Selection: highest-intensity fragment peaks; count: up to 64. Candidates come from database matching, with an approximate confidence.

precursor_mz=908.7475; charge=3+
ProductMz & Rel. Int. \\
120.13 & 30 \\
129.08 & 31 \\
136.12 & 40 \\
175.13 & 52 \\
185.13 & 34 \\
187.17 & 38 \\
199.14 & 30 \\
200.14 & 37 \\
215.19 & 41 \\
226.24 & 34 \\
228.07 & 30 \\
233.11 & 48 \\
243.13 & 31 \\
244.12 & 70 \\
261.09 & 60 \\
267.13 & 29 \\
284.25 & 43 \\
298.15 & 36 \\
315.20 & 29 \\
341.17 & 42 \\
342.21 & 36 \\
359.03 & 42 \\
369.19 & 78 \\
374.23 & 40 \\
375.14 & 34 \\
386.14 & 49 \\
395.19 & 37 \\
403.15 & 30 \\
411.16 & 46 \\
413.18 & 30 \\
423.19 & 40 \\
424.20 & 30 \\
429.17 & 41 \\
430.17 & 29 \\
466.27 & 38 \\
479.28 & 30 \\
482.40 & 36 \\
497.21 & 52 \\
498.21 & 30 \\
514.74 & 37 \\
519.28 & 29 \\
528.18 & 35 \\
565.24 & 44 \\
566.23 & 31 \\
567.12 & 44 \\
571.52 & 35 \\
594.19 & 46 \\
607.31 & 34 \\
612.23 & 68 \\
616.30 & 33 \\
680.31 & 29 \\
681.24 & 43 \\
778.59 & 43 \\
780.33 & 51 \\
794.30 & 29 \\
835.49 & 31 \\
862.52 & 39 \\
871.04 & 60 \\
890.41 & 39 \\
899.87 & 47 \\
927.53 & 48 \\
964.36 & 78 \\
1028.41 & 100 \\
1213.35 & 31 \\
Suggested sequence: [Gln->pyro-Glu]-QAADQDC[Carbamidomethyl]VLALEDVANPHNLGGM[Oxidation]MR (toss-up, 50%); [Gln->pyro-Glu]-QAADQDC[Carbamidomethyl]VLALEDVANPHNLGGMM[Oxidation]R (toss-up, 45%)
Peak assignments for the leading candidate: 1028.41 [y(9)]; 369.19 [b(4)]; 612.23 [b(6)]; 871.04 [y(16)^2]; 497.21 [b(5)]; 175.13 [y(1)]; 927.53 [y(17)^2]; 594.19 [b(6)-H2O]; 567.12 [y(5)]; 835.49 [y(15)^2]; 479.28 [b(5)-H2O]; 794.30 [y(7)]; 680.31 [y(6)]

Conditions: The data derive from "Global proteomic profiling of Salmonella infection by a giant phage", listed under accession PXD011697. The sample derives from Salmonella phage SPN3US. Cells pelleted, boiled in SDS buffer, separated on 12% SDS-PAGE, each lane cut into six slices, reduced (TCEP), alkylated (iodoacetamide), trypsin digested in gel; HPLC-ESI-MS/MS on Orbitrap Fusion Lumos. Conditions of this sample: material: cells; medium: M9CA medium with glucose. The digestion used trypsin. Run on Orbitrap Fusion Lumos. MS2 resolution: low (0.5 m/z tolerance).